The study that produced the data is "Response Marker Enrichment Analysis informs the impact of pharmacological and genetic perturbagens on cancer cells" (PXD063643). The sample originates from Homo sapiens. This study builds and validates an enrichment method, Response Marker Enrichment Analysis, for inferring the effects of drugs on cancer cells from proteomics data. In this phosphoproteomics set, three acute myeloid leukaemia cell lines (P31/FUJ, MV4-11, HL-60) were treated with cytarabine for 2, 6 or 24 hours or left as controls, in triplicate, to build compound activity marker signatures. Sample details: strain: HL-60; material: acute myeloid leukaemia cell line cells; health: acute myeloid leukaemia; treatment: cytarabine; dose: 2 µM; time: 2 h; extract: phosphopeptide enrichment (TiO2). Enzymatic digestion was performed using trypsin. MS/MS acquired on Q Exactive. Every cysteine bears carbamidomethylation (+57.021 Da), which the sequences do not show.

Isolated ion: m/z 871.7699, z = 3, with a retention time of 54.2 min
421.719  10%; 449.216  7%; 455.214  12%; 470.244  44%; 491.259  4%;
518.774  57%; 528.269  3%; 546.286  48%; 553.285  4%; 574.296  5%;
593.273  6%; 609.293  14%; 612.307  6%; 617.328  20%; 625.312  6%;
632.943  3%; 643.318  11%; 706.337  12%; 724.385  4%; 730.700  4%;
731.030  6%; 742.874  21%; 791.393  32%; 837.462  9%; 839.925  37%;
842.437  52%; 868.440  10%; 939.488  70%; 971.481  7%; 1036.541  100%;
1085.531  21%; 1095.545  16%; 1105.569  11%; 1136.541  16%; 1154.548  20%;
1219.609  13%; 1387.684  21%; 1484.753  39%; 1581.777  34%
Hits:
1) VLIPLEDGPPPPANS[Phospho]PPPQAPAGSSK: 99%
Modifications: phosphorylation on S15
Theoretical neutral mass: 2612.2887 Da
Precursor error: -0.3 ppm
Share of listed intensity explained: 83%
Backbone bonds with an ion: 6 of 25
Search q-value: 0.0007
Protein: Ras-related protein Rab-44 (RAB44, Q7Z6P3)
Protein positions: 495-520
Precursor neutral mass: 2612.288 Da
Explained peaks: 421.719 (y9++) | 455.214 (int. PLED) | 470.244 (y10++) | 491.259 (int. PPPQA) | 518.774 (y11++) | 528.269 (y6-H2O) | 546.286 (y6) | 553.285 (y12-H3PO4++) | 574.296 (int. PPPPAN) | 593.273 (y12-H2O++) | 617.328 (y7) | 742.874 (y16-H3PO4++) | 791.393 (y17-H3PO4++) | 837.462 (b8) | 839.925 (y18-H3PO4++) | 842.437 (y9) | 868.440 (y19-H3PO4++) | 939.488 (y10) | 1036.541 (y11) | 1095.545 (y23-H3PO4++) | 1105.569 (y12-H3PO4) | 1219.609 (y13-H3PO4) | 1387.684 (y15-H3PO4) | 1484.753 (y16-H3PO4) | 1581.777 (y17-H3PO4)